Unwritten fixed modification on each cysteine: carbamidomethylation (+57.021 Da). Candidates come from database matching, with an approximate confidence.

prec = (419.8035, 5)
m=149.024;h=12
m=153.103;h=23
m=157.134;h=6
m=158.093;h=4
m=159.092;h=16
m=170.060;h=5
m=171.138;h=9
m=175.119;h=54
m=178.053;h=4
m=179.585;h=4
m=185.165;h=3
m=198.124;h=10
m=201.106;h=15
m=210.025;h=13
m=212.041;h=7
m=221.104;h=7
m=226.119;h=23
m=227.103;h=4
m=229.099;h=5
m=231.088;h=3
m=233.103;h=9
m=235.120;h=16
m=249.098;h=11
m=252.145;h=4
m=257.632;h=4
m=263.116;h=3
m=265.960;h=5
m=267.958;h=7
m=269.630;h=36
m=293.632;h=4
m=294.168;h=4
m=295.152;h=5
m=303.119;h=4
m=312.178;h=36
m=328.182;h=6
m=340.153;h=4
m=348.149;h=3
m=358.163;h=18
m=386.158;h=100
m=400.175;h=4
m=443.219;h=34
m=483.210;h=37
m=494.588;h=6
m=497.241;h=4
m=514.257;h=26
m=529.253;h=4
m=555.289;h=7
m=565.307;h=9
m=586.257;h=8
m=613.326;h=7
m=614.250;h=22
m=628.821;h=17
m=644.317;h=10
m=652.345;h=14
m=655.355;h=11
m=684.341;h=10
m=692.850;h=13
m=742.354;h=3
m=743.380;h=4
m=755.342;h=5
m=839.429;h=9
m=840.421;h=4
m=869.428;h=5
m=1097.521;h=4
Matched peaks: 175.12 -> y1 +R; 312.18 -> y2 +H; 443.22 -> y3 +M; 514.26 -> y4 +A; 257.63 -> y4(2+); 613.33 -> y5 +V; 839.43 -> y7 +PE; 555.29 -> y9(2+) +NR; 628.82 -> y10(2+) +F; 692.85 -> y11(2+) +Q; 494.59 -> y12(3+) +P; 249.10 -> b2 +(pyro)-QH; 386.16 -> b3 +H; 483.21 -> b4 +P; 614.25 -> b5 +M; 158.09 -> y1-NH3; 294.17 -> y2-H2O; 295.15 -> y2-NH3; 684.34 -> y11-NH3(2+); 231.09 -> b2-H2O; 233.10 -> b4-H2O(2+); 221.10 -> a2; 358.16 -> a3; 586.26 -> a5; 198.12 -> internal PQ-CO; 201.11 -> internal PM-CO; 226.12 -> internal PQ; 227.10 -> internal PE; 229.10 -> internal PM; 235.12 -> internal HP
Suggested sequence: (pyro)-QHHPMPQFNRPEVAMHR - very high, 99%
Mods: cyclisation to pyroglutamate on the N-terminus
Molecular formula: C91H135N31O23S2
Calculated mass: 2093.9789 Da
Precursor mass error: +1.1 ppm
Matched intensity: 67%
Cleavages seen: 13 of 16
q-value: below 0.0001
Protein's organism: Leishmania tarentolae

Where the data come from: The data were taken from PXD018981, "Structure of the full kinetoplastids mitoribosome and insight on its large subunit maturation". Organisms in this study: Leishmania tarentolae and Trypanosoma cruzi cruzi. Proteins were cut into peptides with trypsin. The mass spectrometer used was Q Exactive, with HCD as the fragmentation method.